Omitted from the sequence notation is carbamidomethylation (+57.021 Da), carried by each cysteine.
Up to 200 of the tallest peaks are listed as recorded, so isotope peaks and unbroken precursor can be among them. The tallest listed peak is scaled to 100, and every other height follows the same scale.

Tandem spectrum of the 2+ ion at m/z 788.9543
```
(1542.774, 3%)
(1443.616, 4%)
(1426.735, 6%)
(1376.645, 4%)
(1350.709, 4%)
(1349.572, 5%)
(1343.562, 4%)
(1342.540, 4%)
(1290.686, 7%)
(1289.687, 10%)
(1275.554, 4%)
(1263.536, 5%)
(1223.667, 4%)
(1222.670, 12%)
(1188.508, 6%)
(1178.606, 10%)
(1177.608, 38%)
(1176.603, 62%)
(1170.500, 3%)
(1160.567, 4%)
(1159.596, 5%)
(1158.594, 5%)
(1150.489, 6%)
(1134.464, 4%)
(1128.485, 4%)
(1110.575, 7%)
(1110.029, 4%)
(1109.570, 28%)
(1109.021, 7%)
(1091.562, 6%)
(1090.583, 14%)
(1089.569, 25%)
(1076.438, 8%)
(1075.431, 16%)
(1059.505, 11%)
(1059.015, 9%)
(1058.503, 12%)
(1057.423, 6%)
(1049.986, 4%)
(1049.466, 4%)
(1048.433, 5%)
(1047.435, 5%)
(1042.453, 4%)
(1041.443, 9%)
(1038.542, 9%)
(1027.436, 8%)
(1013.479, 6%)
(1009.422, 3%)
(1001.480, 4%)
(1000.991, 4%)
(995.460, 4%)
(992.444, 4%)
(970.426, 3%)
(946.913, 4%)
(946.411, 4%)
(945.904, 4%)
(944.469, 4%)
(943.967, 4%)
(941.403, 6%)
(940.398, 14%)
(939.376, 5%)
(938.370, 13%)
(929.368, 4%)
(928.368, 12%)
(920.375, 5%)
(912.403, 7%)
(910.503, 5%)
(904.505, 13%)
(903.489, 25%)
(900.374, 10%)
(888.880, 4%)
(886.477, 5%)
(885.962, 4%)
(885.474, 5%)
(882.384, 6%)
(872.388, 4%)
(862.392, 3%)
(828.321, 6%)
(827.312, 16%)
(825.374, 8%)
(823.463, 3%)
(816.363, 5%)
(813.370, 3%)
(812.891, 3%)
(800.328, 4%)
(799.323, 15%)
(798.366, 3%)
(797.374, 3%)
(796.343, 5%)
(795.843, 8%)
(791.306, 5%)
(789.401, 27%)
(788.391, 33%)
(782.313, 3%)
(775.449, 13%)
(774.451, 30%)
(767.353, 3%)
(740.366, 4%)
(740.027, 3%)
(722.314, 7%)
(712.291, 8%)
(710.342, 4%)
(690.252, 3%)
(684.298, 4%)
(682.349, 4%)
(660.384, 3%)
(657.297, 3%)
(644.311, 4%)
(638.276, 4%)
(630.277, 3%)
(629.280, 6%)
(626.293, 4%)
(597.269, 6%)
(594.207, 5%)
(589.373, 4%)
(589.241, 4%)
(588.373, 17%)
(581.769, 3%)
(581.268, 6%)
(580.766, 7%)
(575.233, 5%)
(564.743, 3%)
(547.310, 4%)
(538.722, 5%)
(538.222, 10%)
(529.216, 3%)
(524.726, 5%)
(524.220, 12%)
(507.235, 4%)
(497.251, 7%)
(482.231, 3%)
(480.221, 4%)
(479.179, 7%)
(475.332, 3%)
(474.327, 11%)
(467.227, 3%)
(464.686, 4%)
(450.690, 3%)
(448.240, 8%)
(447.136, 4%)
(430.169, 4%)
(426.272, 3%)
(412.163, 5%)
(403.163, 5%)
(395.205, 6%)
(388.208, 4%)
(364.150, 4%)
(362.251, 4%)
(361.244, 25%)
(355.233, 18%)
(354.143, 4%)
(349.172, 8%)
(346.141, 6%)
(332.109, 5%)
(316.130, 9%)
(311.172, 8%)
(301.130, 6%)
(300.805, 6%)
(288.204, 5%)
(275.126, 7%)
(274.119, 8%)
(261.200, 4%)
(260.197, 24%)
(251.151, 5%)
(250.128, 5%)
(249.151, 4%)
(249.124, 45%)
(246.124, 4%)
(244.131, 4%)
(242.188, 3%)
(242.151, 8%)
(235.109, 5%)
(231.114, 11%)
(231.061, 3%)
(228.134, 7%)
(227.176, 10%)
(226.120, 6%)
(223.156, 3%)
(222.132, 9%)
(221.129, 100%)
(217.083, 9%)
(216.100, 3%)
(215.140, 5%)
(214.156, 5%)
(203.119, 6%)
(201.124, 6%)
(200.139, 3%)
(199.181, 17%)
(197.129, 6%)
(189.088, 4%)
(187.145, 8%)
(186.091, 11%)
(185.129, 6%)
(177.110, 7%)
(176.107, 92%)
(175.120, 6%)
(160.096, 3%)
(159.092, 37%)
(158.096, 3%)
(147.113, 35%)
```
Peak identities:
147.113: y1
355.233: b3
199.181: a2
1222.670: y11
227.176: b2
1038.542: y9
448.240: y4
349.172: y3
1091.562: y10-H2O
1223.667: y11 isotope
547.310: y5
244.131: y2-H2O
660.384: y6
823.463: y7
Best candidate: ILQIAQSYLVVSDK - fairly high, 90%
Mods: none
Theoretical neutral mass: 1575.8872 Da
Precursor mass error: +4.3 ppm
Bonds covered: 9 of 13
Precursor neutral mass: 1575.894 Da
Apparently also in the isolation window: FTDDDKTDHLSWEWNLTIK/3 at m/z 788.71, with b2 249.124, y2 260.197, y3 361.244, b3 364.150, y4 474.327, b4 479.179, y5 588.373, b5 594.207, y6 774.451, y7 903.489, b8 938.370, b9 1075.431, y8 1089.569, y9 1176.603, b11 1275.554, y10 1289.687

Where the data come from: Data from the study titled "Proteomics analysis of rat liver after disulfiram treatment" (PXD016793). Taxon: Rattus norvegicus. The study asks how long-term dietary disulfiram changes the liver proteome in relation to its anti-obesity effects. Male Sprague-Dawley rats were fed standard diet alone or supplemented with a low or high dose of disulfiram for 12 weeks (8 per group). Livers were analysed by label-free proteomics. Conditions of this sample: strain: Sprague-Dawley; material: liver; treatment: disulfiram; dose: 100 mg/kg body weight; medium: standard diet; time: 12 weeks. Proteolysis: trypsin. MS/MS on Q Exactive, fragmentation by HCD.